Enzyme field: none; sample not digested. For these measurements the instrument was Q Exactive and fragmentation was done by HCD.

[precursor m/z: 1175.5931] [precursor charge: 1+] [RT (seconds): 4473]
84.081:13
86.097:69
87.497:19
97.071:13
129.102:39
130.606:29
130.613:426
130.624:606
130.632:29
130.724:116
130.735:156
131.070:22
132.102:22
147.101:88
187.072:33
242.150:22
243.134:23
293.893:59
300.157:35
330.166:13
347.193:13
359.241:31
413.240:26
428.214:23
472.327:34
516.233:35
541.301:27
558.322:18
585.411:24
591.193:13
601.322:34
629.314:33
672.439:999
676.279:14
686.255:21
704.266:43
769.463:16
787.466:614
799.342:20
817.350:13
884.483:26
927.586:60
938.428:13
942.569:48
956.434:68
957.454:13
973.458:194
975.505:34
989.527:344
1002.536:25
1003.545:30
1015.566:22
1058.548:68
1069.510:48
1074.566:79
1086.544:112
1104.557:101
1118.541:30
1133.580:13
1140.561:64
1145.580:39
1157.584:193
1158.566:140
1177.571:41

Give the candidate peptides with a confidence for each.
  GESDDSILRLA | near certain

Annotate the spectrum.
86.097 (Imm-L/I), 187.072 (b2), 359.241 (y3), 472.327 (y4), 585.411 (y5), 591.193 (b6), 672.439 (y6), 676.279 (a7), 686.255 (b7-H2O), 704.266 (b7), 769.463 (y7-H2O), 787.466 (y7), 799.342 (b8-H2O), 817.350 (b8), 884.483 (y8-H2O), 956.434 (b9-NH3), 973.458 (b9), 989.527 (y9), 1058.548 (a10), 1069.510 (b10-NH3), 1086.544 (b10), 1157.584 (precursor-H2O), 1158.566 (precursor-NH3)

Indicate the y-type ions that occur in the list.
y3, y4, y5, y6, y7 and y9.